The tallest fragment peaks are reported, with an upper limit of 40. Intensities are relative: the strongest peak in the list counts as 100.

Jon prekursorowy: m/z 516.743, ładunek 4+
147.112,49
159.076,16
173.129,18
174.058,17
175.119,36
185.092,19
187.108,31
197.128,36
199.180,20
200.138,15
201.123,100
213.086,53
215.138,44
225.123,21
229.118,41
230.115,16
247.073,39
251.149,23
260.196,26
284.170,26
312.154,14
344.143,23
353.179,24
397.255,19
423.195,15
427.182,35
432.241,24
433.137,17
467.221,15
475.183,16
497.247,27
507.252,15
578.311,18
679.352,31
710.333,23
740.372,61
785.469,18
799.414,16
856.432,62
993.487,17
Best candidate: MDIDAPDVDVHGPDW(kyn)HLK 40%
Neutral mass: 2062.943 Da
Fragment annotation: 147.112 [y1 +K], 260.196 [y2 +L], 397.255 [y3 +H], 799.414 [y6 +PDW(kyn)], 856.432 [y7 +G], 993.487 [y8 +H], 497.247 [y8(2+)], 247.073 [b2 +MD], 475.183 [b4 +ID], 312.154 [int(PDV)], 344.143 [int(DID)], 427.182 [int(PDVD)]

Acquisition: The sample under study is from Homo sapiens. Sample conditions: material: cells; extract: streptavidin pull-down of biotinylated proteins. The proteins underwent trypsin digestion. Instrument | Q Exactive HF. Multiply charged fragments may be listed at their singly charged m/z, since the data were charge-deconvoluted.